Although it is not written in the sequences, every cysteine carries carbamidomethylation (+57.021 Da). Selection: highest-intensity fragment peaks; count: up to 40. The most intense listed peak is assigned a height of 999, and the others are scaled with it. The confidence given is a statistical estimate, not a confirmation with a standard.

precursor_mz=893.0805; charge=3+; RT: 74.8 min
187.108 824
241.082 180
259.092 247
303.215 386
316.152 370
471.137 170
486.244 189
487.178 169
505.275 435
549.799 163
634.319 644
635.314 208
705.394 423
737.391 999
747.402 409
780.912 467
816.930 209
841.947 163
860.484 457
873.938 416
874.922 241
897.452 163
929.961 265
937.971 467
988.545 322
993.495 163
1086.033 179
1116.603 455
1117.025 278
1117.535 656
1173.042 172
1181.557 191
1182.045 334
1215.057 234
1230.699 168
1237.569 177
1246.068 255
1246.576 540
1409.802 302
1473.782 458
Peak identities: {"303.215": "y2+", "505.275": "y4+", "634.319": "y5+", "747.402": "y6+", "860.484": "y7+", "988.545": "y8+", "1116.603": "y9+", "1473.782": "y12+", "737.391": "y12++", "780.912": "y13++", "873.938": "y15++", "937.971": "y16++", "1117.025": "y19++", "1181.557": "y20++", "1246.068": "y21++", "187.108": "b2+", "316.152": "b3+", "549.799": "y9-H2O++", "705.394": "y12-CH4SO++", "841.947": "y15-CH4SO++", "993.495": "y17-NH3++", "1173.042": "y20-NH3++", "1237.569": "y21-NH3++", "241.082": "internal EE-H2O", "259.092": "internal EE", "487.178": "internal DDQQ", "1117.535": "y19++ iso1", "1246.576": "y21++ iso1"}
Peptide: SVEEDDQQDASPM[Oxidation]IQQLIESDRK
Conf.: 99%
Modifications: oxidation on M13
Elemental formula: C108H177N31O46S
Theoretical neutral mass: 2676.2185 Da
Precursor mass error: +0.4 ppm
Matched intensity: 80%
Bond coverage: 14 of 22
Source protein: Uncharacterized protein (RvY_03897-1, A0A1D1UWP9)
Protein positions: 26-48
Observed mass: 2676.220 Da

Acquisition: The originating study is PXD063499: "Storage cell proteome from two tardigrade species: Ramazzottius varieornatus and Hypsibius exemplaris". The study covers Ramazzottius varieornatus and Hypsibius exemplaris. Two tardigrade species with different desiccation tolerance were compared by proteomics of their isolated storage cells, aiming to identify protein differences that could explain the tolerance disparity. Storage cells were isolated from starved adult animals of each species. Recorded for this sample: material: storage cells; treatment: starved 48 h. The digestion used trypsin. Instrument and fragmentation method: Orbitrap Exploris 480, HCD.